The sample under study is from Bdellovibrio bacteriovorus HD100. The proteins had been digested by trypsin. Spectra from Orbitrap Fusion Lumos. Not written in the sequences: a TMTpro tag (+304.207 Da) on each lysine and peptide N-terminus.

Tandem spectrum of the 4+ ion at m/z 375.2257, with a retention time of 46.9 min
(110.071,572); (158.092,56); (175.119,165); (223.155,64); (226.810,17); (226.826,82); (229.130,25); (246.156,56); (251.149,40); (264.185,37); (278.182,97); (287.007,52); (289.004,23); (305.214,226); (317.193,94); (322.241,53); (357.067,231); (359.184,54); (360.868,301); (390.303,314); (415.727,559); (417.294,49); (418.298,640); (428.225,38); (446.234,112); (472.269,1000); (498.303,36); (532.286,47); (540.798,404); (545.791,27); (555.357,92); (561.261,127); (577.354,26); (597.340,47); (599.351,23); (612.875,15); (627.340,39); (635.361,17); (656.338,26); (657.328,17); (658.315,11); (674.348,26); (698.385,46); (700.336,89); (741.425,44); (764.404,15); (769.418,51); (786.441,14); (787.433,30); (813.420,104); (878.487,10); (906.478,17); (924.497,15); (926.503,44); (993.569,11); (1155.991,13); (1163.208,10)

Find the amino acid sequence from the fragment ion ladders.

The precursor's neutral mass is 1496.874 Da, given m/z 375.2257 and charge 4+.

y series (read from the C-terminus; start 19.018, water plus a proton):
y1 175.119: +156.101 = R
y2 246.156: +71.037 = A
y3 317.193: +71.037 = A
y4 446.234: +129.041 = E
y5 561.261: +115.027 = D
Between the last y ion and the whole peptide (MH+): 936.62 = a stretch of undetermined residues

b series read N-terminus first; origin at a proton (1.007):
b1 418.298: +417.291 = L/I with the terminal +304.21
b2 555.357: +137.059 = H

From b 555.357, y 561.261 and the neutral mass: 382.27 = a stretch of undetermined residues

These singly charged ions give only part of the sequence: LH<382.27>DEAAR. L = Leu or Ile.

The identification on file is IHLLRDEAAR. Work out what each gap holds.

382.27 = LLR (calculated 382.269)
The whole peptide comes to 1496.875 Da, against 1496.874 measured.

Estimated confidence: 0.99
Assignments: 110.071 is H immonium, 158.092 is y1-NH3, 175.119 is y1, 223.155 is internal HL-CO, 229.130 is y2-NH3, 246.156 is y2, 251.149 is internal HL, 278.182 is b2 2+, 305.214 is whole tag, 317.193 is y3, 359.184 is y6 2+, 360.868 is y9 3+, 390.303 is a1, 415.727 is y7 2+, 418.298 is b1, 428.225 is y4-H2O, 446.234 is y4, 472.269 is y8 2+, 498.303 is internal LLRD, 532.286 is y9-NH3 2+, 540.798 is y9 2+, 555.357 is b2, 561.261 is y5, 700.336 is y6-NH3, 813.420 is y7-NH3, 926.503 is y8-NH3